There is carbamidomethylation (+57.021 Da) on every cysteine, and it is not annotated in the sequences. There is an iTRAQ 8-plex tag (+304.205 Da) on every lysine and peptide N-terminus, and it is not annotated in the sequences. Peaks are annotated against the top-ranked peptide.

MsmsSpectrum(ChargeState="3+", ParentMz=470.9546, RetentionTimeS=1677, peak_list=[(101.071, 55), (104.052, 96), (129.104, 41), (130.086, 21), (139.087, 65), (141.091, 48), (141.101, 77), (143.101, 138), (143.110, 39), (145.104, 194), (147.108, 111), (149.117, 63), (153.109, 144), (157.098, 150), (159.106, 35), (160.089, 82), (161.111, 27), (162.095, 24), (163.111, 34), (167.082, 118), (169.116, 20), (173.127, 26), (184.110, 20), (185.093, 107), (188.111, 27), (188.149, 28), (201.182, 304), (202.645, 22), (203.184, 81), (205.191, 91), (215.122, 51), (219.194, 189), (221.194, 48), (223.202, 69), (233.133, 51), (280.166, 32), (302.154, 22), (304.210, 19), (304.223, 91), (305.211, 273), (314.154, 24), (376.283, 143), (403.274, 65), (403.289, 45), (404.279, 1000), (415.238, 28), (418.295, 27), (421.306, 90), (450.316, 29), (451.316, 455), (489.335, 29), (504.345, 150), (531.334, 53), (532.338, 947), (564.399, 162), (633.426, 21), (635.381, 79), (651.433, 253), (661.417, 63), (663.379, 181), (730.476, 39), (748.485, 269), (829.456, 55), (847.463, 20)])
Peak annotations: 451.316: y1+ +K; 564.399: y2+ +L; 651.433: y3+ +S; 748.485: y4+ +P; 404.279: b1+ +V; 532.338: b2+ +Q; 663.379: b3+ +M; 847.463: b5+ +PS; 633.426: y3-H2O+; 730.476: y4-H2O+; 829.456: b5-H2O+; 376.283: a1+; 504.345: a2+; 635.381: a3+; 157.098: int. PS-CO; 167.082: int. PS-H2O; 185.093: int. PS; 101.071: immonium Q; 104.052: immonium M; 305.211: intact tag
Assignment: VQMPSLK
Match probability: 0.99
Other contenders: none in contention
Modifications: only the fixed ones; Calculated mass: 1409.8526 Da; Precursor mass error: -7.5 ppm; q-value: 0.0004; Taxon: Mus musculus; Order taken from the database: none

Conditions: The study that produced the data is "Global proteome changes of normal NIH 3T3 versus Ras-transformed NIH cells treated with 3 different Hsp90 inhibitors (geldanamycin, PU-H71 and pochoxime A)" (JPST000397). Origin (species): Mus musculus. The sample: material: cultured fibroblast cells; time: 24 h treatment; medium: DMEM with 10% fetal bovine serum; mixed in run: normal NIH-3T3 and Ras-transformed NIH-3T3 cells treated with vehicle (DMSO), geldanamycin, PU-H71 or pochoxime A. The proteins underwent trypsin digestion. Spectra were acquired on TripleTOF 5600.